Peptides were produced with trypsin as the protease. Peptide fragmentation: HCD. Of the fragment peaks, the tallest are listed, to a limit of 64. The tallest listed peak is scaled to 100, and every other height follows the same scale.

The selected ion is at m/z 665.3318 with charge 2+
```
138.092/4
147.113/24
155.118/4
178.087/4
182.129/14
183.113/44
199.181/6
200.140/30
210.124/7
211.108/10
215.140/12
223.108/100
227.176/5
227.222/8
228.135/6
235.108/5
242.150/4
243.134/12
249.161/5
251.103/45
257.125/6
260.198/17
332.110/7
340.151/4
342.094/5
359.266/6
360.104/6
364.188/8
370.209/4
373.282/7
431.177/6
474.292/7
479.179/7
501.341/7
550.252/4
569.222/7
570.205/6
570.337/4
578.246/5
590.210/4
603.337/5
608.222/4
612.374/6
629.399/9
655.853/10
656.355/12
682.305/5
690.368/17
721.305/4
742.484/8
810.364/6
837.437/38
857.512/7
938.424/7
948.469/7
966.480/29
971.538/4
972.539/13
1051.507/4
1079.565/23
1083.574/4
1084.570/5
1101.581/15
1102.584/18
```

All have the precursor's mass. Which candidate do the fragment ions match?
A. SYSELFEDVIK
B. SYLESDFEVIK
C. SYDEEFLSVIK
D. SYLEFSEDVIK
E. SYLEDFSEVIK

The answer is D. The number of matched b and y ions is 7 for A, 8 for B, 5 for C, 11 for D and 8 for E.

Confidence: high
Matched peaks: [(147.11, "y1"), (215.14, "internal LE-28"), (223.11, "a2"), (235.11, "internal FS"), (243.13, "internal LE"), (251.10, "b2"), (260.20, "y2"), (332.11, "internal SED"), (359.27, "y3"), (364.19, "b3"), (431.18, "internal SEDV"), (474.29, "y4"), (479.18, "internal FSED"), (603.34, "y5"), (690.37, "y6"), (837.44, "y7"), (948.47, "y8-18"), (966.48, "y8"), (1079.57, "y9")]
Another precursor seems to contribute: QVEDDIQQLLK [z=2] - b2 228.14, y3 373.28, y4 501.34, y5 629.40, y6 742.48, y7 857.51, y8 972.54, y9 1101.58